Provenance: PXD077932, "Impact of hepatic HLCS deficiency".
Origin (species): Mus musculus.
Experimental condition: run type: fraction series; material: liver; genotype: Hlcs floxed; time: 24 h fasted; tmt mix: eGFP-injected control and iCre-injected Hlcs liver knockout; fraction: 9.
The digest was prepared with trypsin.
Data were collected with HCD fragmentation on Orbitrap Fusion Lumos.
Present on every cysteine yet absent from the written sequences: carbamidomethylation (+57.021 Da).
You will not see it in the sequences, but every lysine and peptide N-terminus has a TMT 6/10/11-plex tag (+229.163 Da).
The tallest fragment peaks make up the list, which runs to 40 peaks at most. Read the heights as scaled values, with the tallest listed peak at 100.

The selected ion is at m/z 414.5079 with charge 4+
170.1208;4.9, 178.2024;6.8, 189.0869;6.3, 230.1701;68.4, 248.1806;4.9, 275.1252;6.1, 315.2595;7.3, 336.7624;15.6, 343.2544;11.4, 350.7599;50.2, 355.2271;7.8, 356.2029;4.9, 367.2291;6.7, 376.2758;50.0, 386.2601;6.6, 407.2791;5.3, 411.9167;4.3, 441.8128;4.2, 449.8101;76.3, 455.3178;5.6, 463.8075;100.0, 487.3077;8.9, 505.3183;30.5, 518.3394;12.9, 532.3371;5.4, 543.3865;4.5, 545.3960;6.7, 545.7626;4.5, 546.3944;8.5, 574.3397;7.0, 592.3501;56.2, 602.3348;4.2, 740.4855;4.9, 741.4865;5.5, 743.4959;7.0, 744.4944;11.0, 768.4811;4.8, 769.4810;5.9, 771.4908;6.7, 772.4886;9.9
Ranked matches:
- IKPEHSEK: firm, 99%
Modified residues: only the fixed ones; Molecular formula: C66[13C]12H130N15[15N]3O20; Explained intensity: 63%; Bonds covered: 6 of 7; Species: Mus musculus; Stretches of unproven order: P3-E4
Matched peaks: 230.1701: intact tag | 315.2595: a1 | 343.2544: b1 | 350.7599: b2^2 | 355.2271: b5^3 | 356.2029: y4-H2O^2 | 376.2758: y1 | 455.3178: int(KP) | 463.8075: b4^2 | 487.3077: y2-H2O | 505.3183: y2 | 532.3371: b5^2 | 574.3397: y3-H2O | 592.3501: y3